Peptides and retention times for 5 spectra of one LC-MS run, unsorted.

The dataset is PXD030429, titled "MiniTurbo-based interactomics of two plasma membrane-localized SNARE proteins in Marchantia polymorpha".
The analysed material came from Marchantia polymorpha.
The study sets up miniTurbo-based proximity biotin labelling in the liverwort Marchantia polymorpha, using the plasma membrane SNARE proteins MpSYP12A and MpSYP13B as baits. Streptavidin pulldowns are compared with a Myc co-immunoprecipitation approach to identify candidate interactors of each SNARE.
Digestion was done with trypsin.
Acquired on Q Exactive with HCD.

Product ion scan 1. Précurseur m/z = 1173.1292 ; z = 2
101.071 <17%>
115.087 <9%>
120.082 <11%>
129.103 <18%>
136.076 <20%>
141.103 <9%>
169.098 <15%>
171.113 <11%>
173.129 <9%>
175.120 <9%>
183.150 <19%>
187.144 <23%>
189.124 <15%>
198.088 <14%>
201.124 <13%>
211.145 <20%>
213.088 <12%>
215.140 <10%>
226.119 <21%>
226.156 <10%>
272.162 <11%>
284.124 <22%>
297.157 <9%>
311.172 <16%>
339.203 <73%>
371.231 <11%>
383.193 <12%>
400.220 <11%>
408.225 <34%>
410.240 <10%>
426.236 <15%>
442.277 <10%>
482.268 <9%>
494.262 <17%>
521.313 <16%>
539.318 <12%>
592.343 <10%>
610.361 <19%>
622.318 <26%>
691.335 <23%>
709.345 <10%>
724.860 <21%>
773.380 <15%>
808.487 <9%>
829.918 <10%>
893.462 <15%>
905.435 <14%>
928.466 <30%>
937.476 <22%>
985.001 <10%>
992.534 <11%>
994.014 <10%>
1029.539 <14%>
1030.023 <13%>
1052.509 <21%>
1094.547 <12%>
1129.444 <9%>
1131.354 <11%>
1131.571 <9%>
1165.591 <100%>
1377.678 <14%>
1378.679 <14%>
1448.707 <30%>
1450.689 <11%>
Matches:
1) APEILDHEFLPDAPIQSIAVVA (confidence 99%)
Peak identities:
101.071 <17%> = immonium Q
115.087 <9%> = unknown
120.082 <11%> = immonium F
129.103 <18%> = unknown
136.076 <20%> = unknown
141.103 <9%> = a2
169.098 <15%> = b2
171.113 <11%> = y2-H2O
173.129 <9%> = unknown
175.120 <9%> = unknown
183.150 <19%> = unknown
187.144 <23%> = unknown
189.124 <15%> = y2
198.088 <14%> = unknown
201.124 <13%> = unknown
211.145 <20%> = unknown
213.088 <12%> = unknown
215.140 <10%> = unknown
226.119 <21%> = unknown
226.156 <10%> = unknown
272.162 <11%> = internal SIA
284.124 <22%> = internal PDA
297.157 <9%> = unknown
311.172 <16%> = unknown
339.203 <73%> = internal PIQ
371.231 <11%> = internal SIAV
383.193 <12%> = unknown
400.220 <11%> = internal QSIA
408.225 <34%> = unknown
410.240 <10%> = internal APIQ
426.236 <15%> = internal PIQS
442.277 <10%> = unknown
482.268 <9%> = unknown
494.262 <17%> = internal PDAPI
521.313 <16%> = unknown
539.318 <12%> = internal PIQSI
592.343 <10%> = unknown
610.361 <19%> = internal PIQSIA
622.318 <26%> = internal PDAPIQ
691.335 <23%> = unknown
709.345 <10%> = unknown
724.860 <21%> = b13 2+
773.380 <15%> = b14 2+
808.487 <9%> = unknown
829.918 <10%> = b15 2+
893.462 <15%> = unknown
905.435 <14%> = b8
928.466 <30%> = b17-H2O 2+
937.476 <22%> = b17 2+
985.001 <10%> = b18-H2O 2+
992.534 <11%> = unknown
994.014 <10%> = b18 2+
1029.539 <14%> = b19 2+
1030.023 <13%> = unknown
1052.509 <21%> = b9
1094.547 <12%> = unknown
1129.444 <9%> = unknown
1131.354 <11%> = unknown
1131.571 <9%> = unknown
1165.591 <100%> = b10
1377.678 <14%> = b12
1378.679 <14%> = b12 isotope
1448.707 <30%> = b13
1450.689 <11%> = unknown
Elution time: 100.9 minutes

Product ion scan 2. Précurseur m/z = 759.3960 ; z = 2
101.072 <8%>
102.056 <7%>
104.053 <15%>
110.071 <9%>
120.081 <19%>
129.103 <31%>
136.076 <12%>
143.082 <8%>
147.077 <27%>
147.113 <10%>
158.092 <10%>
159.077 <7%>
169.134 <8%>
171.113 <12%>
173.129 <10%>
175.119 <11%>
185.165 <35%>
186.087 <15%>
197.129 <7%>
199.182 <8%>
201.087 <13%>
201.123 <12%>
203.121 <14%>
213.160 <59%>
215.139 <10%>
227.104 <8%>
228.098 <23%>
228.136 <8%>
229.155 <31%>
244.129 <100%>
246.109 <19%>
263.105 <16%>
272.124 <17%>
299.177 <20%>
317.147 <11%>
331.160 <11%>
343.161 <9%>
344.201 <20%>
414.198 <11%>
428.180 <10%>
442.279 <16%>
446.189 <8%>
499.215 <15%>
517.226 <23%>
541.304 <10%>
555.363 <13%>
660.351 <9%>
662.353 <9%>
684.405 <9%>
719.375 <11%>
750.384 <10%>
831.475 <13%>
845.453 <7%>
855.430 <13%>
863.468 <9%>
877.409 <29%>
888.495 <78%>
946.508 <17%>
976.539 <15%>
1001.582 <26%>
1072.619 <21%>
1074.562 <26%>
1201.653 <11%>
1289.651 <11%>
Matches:
1) SSAAEAIGFELGRPL (confidence 90%)
Peak identities:
101.072 <8%> = unknown
102.056 <7%> = immonium E
104.053 <15%> = unknown
110.071 <9%> = unknown
120.081 <19%> = immonium F
129.103 <31%> = unknown
136.076 <12%> = unknown
143.082 <8%> = unknown
147.077 <27%> = a2
147.113 <10%> = unknown
158.092 <10%> = unknown
159.077 <7%> = unknown
169.134 <8%> = unknown
171.113 <12%> = unknown
173.129 <10%> = unknown
175.119 <11%> = unknown
185.165 <35%> = unknown
186.087 <15%> = unknown
197.129 <7%> = unknown
199.182 <8%> = unknown
201.087 <13%> = unknown
201.123 <12%> = unknown
203.121 <14%> = unknown
213.160 <59%> = unknown
215.139 <10%> = unknown
227.104 <8%> = unknown
228.098 <23%> = b3-H2O
228.136 <8%> = unknown
229.155 <31%> = y2
244.129 <100%> = unknown
246.109 <19%> = b3
263.105 <16%> = unknown
272.124 <17%> = internal AAE
299.177 <20%> = unknown
317.147 <11%> = b4
331.160 <11%> = unknown
343.161 <9%> = internal AAEA
344.201 <20%> = unknown
414.198 <11%> = unknown
428.180 <10%> = b5-H2O
442.279 <16%> = y4
446.189 <8%> = b5
499.215 <15%> = b6-H2O
517.226 <23%> = b6
541.304 <10%> = unknown
555.363 <13%> = y5
660.351 <9%> = unknown
662.353 <9%> = unknown
684.405 <9%> = y6
719.375 <11%> = unknown
750.384 <10%> = unknown
831.475 <13%> = y7
845.453 <7%> = unknown
855.430 <13%> = unknown
863.468 <9%> = unknown
877.409 <29%> = unknown
888.495 <78%> = y8
946.508 <17%> = unknown
976.539 <15%> = unknown
1001.582 <26%> = y9
1072.619 <21%> = y10
1074.562 <26%> = unknown
1201.653 <11%> = y11
1289.651 <11%> = b13
Elution time: 99.1 minutes

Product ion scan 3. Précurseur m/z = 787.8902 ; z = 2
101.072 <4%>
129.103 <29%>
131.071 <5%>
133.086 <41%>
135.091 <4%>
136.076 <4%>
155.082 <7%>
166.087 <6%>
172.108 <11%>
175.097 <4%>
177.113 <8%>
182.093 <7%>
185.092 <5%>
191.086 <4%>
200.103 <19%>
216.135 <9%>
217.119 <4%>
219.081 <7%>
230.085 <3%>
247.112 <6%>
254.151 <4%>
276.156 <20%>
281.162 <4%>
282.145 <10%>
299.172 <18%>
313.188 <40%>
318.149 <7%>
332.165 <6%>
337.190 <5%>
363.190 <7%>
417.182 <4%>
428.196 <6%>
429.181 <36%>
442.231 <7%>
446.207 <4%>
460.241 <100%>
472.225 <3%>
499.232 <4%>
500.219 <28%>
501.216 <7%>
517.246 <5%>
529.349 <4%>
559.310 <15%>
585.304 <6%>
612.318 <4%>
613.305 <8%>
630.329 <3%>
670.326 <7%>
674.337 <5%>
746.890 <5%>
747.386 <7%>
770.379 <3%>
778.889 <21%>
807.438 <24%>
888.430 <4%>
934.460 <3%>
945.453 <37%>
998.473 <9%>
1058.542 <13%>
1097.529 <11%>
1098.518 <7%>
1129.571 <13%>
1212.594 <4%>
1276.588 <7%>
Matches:
1) QAVM(ox)AIGVDDVPSKE (confidence 99%)
Peak identities:
101.072 <4%> = a1
129.103 <29%> = unknown
131.071 <5%> = unknown
133.086 <41%> = unknown
135.091 <4%> = unknown
136.076 <4%> = unknown
155.082 <7%> = unknown
166.087 <6%> = unknown
172.108 <11%> = a2
175.097 <4%> = unknown
177.113 <8%> = unknown
182.093 <7%> = b2-H2O
185.092 <5%> = internal PS
191.086 <4%> = internal M(ox)A-CO
200.103 <19%> = b2
216.135 <9%> = internal SK
217.119 <4%> = unknown
219.081 <7%> = internal M(ox)A
230.085 <3%> = unknown
247.112 <6%> = internal VM(ox)
254.151 <4%> = unknown
276.156 <20%> = y2
281.162 <4%> = b3-H2O
282.145 <10%> = b3-NH3
299.172 <18%> = b3
313.188 <40%> = internal PSK
318.149 <7%> = internal AVM(ox)
332.165 <6%> = internal M(ox)AI
337.190 <5%> = unknown
363.190 <7%> = y3
417.182 <4%> = unknown
428.196 <6%> = b4-H2O
429.181 <36%> = b4-NH3
442.231 <7%> = y4-H2O
446.207 <4%> = b4
460.241 <100%> = y4
472.225 <3%> = unknown
499.232 <4%> = b5-H2O
500.219 <28%> = b5-NH3
501.216 <7%> = unknown
517.246 <5%> = b5
529.349 <4%> = unknown
559.310 <15%> = y5
585.304 <6%> = unknown
612.318 <4%> = b6-H2O
613.305 <8%> = b6-NH3
630.329 <3%> = b6
670.326 <7%> = b7-NH3
674.337 <5%> = y6
746.890 <5%> = unknown
747.386 <7%> = unknown
770.379 <3%> = unknown
778.889 <21%> = prec-H2O 2+
807.438 <24%> = unknown
888.430 <4%> = y8
934.460 <3%> = unknown
945.453 <37%> = y9
998.473 <9%> = unknown
1058.542 <13%> = y10
1097.529 <11%> = b11-H2O
1098.518 <7%> = b11-NH3
1129.571 <13%> = y11
1212.594 <4%> = b12
1276.588 <7%> = unknown
Elution time: 81.7 minutes

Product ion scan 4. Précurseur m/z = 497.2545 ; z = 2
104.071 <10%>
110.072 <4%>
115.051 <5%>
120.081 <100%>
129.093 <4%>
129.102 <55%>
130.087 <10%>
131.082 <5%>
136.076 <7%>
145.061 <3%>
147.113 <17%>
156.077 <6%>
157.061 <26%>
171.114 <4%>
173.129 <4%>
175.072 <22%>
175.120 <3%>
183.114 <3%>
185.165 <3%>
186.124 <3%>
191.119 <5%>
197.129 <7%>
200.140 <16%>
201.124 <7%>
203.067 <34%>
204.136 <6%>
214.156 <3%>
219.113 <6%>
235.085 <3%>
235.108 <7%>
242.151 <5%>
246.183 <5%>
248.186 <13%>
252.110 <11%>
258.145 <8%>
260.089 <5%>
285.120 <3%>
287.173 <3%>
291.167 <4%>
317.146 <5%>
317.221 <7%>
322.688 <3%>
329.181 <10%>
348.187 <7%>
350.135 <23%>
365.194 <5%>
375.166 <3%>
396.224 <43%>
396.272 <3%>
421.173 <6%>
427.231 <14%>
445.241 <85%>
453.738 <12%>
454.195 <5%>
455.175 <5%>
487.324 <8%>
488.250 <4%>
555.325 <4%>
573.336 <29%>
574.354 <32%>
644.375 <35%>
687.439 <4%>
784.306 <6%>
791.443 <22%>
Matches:
1) SDFAKPGSGK (confidence 99%)
Peak identities:
104.071 <10%> = unknown
110.072 <4%> = unknown
115.051 <5%> = unknown
120.081 <100%> = immonium F
129.093 <4%> = unknown
129.102 <55%> = y1-H2O
130.087 <10%> = y1-NH3
131.082 <5%> = unknown
136.076 <7%> = unknown
145.061 <3%> = internal GS
147.113 <17%> = y1
156.077 <6%> = unknown
157.061 <26%> = unknown
171.114 <4%> = unknown
173.129 <4%> = unknown
175.072 <22%> = a2
175.120 <3%> = unknown
183.114 <3%> = unknown
185.165 <3%> = unknown
186.124 <3%> = y2-H2O
191.119 <5%> = internal FA-CO
197.129 <7%> = unknown
200.140 <16%> = internal AK
201.124 <7%> = unknown
203.067 <34%> = b2
204.136 <6%> = y2
214.156 <3%> = unknown
219.113 <6%> = internal FA
235.085 <3%> = unknown
235.108 <7%> = unknown
242.151 <5%> = unknown
246.183 <5%> = unknown
248.186 <13%> = unknown
252.110 <11%> = unknown
258.145 <8%> = unknown
260.089 <5%> = unknown
285.120 <3%> = unknown
287.173 <3%> = y6 2+
291.167 <4%> = y3
317.146 <5%> = unknown
317.221 <7%> = unknown
322.688 <3%> = y7 2+
329.181 <10%> = unknown
348.187 <7%> = y4
350.135 <23%> = b3
365.194 <5%> = unknown
375.166 <3%> = unknown
396.224 <43%> = y8 2+
396.272 <3%> = unknown
421.173 <6%> = b4
427.231 <14%> = y5-H2O
445.241 <85%> = y5
453.738 <12%> = y9 2+
454.195 <5%> = unknown
455.175 <5%> = unknown
487.324 <8%> = unknown
488.250 <4%> = prec-H2O 2+
555.325 <4%> = y6-H2O
573.336 <29%> = y6
574.354 <32%> = unknown
644.375 <35%> = y7
687.439 <4%> = unknown
784.306 <6%> = unknown
791.443 <22%> = y8
Elution time: 87.6 minutes

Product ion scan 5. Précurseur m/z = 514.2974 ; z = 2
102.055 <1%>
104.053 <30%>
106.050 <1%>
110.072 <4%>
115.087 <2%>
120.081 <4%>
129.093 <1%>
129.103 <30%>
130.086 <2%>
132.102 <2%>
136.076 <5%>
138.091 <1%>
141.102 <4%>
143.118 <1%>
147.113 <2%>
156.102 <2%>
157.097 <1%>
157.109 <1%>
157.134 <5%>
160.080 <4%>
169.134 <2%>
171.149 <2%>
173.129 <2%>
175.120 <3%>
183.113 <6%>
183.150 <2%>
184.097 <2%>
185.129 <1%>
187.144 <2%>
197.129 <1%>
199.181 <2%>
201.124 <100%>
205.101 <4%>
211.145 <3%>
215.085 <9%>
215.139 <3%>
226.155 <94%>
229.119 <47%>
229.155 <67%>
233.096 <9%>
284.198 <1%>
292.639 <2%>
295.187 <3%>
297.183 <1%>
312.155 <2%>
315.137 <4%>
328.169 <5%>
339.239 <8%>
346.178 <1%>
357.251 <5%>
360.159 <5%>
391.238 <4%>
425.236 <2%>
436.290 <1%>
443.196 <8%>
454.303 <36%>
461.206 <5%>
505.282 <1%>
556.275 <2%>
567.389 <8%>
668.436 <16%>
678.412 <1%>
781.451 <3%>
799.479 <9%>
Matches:
1) DLMTLPKPL (confidence 99%)
Peak identities:
102.055 <1%> = unknown
104.053 <30%> = immonium M
106.050 <1%> = unknown
110.072 <4%> = unknown
115.087 <2%> = unknown
120.081 <4%> = unknown
129.093 <1%> = unknown
129.103 <30%> = unknown
130.086 <2%> = unknown
132.102 <2%> = y1
136.076 <5%> = unknown
138.091 <1%> = unknown
141.102 <4%> = unknown
143.118 <1%> = unknown
147.113 <2%> = unknown
156.102 <2%> = unknown
157.097 <1%> = unknown
157.109 <1%> = unknown
157.134 <5%> = unknown
160.080 <4%> = unknown
169.134 <2%> = unknown
171.149 <2%> = unknown
173.129 <2%> = unknown
175.120 <3%> = unknown
183.113 <6%> = unknown
183.150 <2%> = unknown
184.097 <2%> = unknown
185.129 <1%> = unknown
187.144 <2%> = internal TL-CO
197.129 <1%> = internal TL-H2O
199.181 <2%> = unknown
201.124 <100%> = a2
205.101 <4%> = internal MT-CO
211.145 <3%> = y2-H2O
215.085 <9%> = internal MT-H2O
215.139 <3%> = internal TL
226.155 <94%> = internal PK
229.119 <47%> = b2
229.155 <67%> = y2
233.096 <9%> = internal MT
284.198 <1%> = y5 2+
292.639 <2%> = unknown
295.187 <3%> = unknown
297.183 <1%> = unknown
312.155 <2%> = unknown
315.137 <4%> = unknown
328.169 <5%> = internal LMT-H2O
339.239 <8%> = y3-H2O
346.178 <1%> = internal LMT
357.251 <5%> = y3
360.159 <5%> = b3
391.238 <4%> = y7-H2O 2+
425.236 <2%> = unknown
436.290 <1%> = y4-H2O
443.196 <8%> = b4-H2O
454.303 <36%> = y4
461.206 <5%> = b4
505.282 <1%> = unknown
556.275 <2%> = b5-H2O
567.389 <8%> = y5
668.436 <16%> = y6
678.412 <1%> = unknown
781.451 <3%> = unknown
799.479 <9%> = y7
Elution time: 98.2 minutes